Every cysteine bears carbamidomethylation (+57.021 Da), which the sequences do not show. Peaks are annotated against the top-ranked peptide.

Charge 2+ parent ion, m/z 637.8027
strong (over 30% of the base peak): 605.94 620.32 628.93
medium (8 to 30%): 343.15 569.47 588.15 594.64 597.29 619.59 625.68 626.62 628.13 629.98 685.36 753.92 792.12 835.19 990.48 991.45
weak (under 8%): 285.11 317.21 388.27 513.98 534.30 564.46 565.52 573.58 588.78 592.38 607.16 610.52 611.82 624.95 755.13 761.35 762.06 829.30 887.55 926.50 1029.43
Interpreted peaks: b2 = 285.11, y3 = 317.21, y4 = 388.27, b4 = 513.98, y10++ = 564.46, y6-NH3 = 597.29, parent-H2O++ = 628.93, y7 = 761.35, b7 = 887.55, y9 = 990.48, y9 M+1 = 991.45, b9 = 1029.43
Possible identities:
* M[+15.9949]HNDM[+15.9949]LLAAAR (99%)
Chemical formula: C51H87N17O17S2
Bond coverage: 6 of 10
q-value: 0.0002
Protein match: Malic enzyme (KP509_23G008600, A0A8T2RZW6)
Species: Ceratopteris richardii
Neutral mass: 1273.591 Da
Stretches of unproven order: N3-D4, M5-L7, A10-R11

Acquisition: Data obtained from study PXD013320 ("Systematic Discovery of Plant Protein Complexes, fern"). Sampled organism(s): Ceratopteris richardii. The enzyme used for digestion was trypsin. MS/MS acquired on Orbitrap Fusion. Low-resolution MS/MS; allow 0.5 m/z on fragment masses.